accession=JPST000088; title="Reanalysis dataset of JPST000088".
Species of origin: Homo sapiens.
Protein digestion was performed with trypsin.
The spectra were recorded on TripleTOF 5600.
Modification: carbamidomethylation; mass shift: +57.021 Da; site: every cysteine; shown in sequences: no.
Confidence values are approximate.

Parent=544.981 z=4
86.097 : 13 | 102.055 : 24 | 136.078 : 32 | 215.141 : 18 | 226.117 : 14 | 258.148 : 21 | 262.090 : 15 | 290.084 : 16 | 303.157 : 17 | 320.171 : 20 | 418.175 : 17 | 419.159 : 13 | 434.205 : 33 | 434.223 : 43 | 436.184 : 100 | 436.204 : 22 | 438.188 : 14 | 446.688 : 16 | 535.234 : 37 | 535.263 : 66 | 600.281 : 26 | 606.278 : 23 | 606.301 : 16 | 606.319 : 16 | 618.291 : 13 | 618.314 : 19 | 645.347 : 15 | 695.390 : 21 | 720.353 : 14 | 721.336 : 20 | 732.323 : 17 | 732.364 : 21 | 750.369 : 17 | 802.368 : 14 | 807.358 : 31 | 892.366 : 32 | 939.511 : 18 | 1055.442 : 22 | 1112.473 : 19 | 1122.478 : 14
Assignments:
mz,ion
436.18,y(3) +CEK
535.26,y(4) +V
606.30,y(5) +A
807.36,y(7) +SN
1122.48,y(10) +GEE
320.17,b(2) +YR
434.22,b(3) +N
618.29,b(5) +PS
892.37,b(7) +NC
446.69,b(7)^2
1055.44,b(8) +Y
1112.47,b(9) +G
258.15,y(2)-18
418.18,y(3)-18
419.16,y(3)-17
600.28,b(5)-18
102.06,immonium E
136.08,immonium Y
Candidates:
1. YRNPSNCYGEESNAVCEK, secure
Chemical formula: C88H133N27O34S2; Monoisotopic mass: 2175.8950 Da; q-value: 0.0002; Taxon: Bos taurus; Order not shown by the fragments: Y1-R2, P4-S5, N6-C7, S12-N13, C16-K18